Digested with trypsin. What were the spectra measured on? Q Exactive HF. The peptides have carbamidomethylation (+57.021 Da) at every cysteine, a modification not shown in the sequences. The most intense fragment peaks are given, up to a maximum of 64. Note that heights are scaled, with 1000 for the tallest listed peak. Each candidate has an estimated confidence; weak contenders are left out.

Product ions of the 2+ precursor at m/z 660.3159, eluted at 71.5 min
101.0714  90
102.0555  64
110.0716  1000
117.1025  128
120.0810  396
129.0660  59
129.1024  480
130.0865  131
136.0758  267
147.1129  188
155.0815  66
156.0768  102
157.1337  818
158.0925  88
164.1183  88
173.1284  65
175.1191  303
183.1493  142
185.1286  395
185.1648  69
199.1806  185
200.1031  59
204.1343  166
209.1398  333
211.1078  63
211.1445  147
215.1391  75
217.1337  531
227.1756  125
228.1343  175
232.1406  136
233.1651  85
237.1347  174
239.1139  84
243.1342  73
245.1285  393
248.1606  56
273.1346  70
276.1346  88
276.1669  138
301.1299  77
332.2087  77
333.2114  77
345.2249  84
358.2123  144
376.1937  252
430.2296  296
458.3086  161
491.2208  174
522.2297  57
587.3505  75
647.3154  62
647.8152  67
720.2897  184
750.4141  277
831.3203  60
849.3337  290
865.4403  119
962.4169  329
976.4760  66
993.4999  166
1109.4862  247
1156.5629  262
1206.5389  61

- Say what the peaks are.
  175.1191,y1
376.1937,y3
491.2208,y4
720.2897,y6
849.3337,y7
962.4169,y8
1109.4862,y9
1206.5389,y10
211.1445,b2
358.2123,b3
158.0925,y1-NH3
831.3203,y7-H2O
183.1493,a2
102.0555,imm. E
120.0810,imm. F

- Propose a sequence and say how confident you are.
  {"IPFLENDDSNR": "high, 99%"}

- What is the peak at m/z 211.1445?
  m/z 211.1445 represents b2, namely the first 2 residues (IP), charge 1+.